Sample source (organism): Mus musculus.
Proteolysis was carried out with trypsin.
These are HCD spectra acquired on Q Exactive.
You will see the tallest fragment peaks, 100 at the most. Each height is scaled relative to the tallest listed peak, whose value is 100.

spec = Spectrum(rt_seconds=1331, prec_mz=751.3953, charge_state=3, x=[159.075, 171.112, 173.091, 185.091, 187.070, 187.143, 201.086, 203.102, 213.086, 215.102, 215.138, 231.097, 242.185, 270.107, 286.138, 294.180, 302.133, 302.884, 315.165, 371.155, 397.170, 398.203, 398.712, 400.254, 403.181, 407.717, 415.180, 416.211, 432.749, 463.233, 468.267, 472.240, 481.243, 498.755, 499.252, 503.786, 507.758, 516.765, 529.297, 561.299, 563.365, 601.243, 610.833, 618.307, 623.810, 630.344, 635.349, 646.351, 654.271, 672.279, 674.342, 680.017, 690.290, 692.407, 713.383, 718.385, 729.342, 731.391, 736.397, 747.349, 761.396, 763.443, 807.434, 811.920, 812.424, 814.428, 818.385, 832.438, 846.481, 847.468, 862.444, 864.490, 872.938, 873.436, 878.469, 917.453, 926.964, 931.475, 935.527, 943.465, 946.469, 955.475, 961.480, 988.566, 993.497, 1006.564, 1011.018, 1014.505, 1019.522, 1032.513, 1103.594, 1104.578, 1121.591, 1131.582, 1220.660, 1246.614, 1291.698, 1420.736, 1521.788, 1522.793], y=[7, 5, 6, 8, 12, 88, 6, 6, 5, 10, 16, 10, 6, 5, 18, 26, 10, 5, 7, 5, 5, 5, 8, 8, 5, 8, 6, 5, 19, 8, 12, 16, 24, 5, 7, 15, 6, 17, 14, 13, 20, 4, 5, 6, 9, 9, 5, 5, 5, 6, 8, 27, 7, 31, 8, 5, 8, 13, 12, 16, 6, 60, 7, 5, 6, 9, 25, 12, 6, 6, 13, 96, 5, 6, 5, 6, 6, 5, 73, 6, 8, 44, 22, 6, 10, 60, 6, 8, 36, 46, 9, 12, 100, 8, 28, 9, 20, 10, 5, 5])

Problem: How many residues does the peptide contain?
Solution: Peptide length = 21 residues.

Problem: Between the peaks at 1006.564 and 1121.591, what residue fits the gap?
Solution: The difference is 115.027, which corresponds to aspartate (D), residue mass 115.027.

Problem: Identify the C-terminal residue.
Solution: K, lysine.

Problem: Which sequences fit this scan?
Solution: TLKGETTTEAVDAATAEK[+42.0106]VFK
Estimated probability: 0.90

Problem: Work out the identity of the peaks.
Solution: y2 +FK = 294.180; y4 +K[+42.0106]V = 563.365; y5 +E = 692.407; y6 +A = 763.443; y7 +T = 864.490; y7++ = 432.749; y8 +A = 935.527; y8++ = 468.267; y9 +A = 1006.564; y9++ = 503.786; y10 +D = 1121.591; y10++ = 561.299; y11 +V = 1220.660; y11++ = 610.833; y12 +A = 1291.698; y12++ = 646.351; y13 +E = 1420.736; y14 +T = 1521.788; y14++ = 761.396; y15++ +T = 811.920; y16++ +T = 862.444; y17++ +E = 926.964; y18++ +G = 955.475; y19++ +K = 1019.522; y19+++ = 680.017; b2 +TL = 215.138; b4 +KG = 400.254; b5 +E = 529.297; b6 +T = 630.344; b7 +T = 731.391; b8 +T = 832.438; b9 +E = 961.480; b9++ = 481.243; b10 +A = 1032.513; b10++ = 516.765; b11 +V = 1131.582; b12 +D = 1246.614; b12++ = 623.810; y7-H2O = 846.481; y7-NH3 = 847.468; y9-H2O = 988.566; y10-H2O = 1103.594; y10-NH3 = 1104.578; y18-H2O++ = 946.469; y19-NH3++ = 1011.018; b7-H2O = 713.383; b8-H2O = 814.428; b8-H2O++ = 407.717; b9-H2O = 943.465; b9-H2O++ = 472.240; b10-H2O = 1014.505; b10-H2O++ = 507.758; a2 = 187.143; GE-CO internal = 159.075; AV internal = 171.112; AT internal = 173.091; TT-H2O internal = 185.091; GE internal = 187.070; EA internal = 201.086; TT internal = 203.102; ET-H2O internal = 213.086; VD internal = 215.102; ET internal = 231.097; LK internal = 242.185; AVD internal = 286.138; TEA internal = 302.133; KGE internal = 315.165; TTEA internal = 403.181; EAVD internal = 415.180; y15++ M+1 = 812.424; y14 M+1 = 1522.793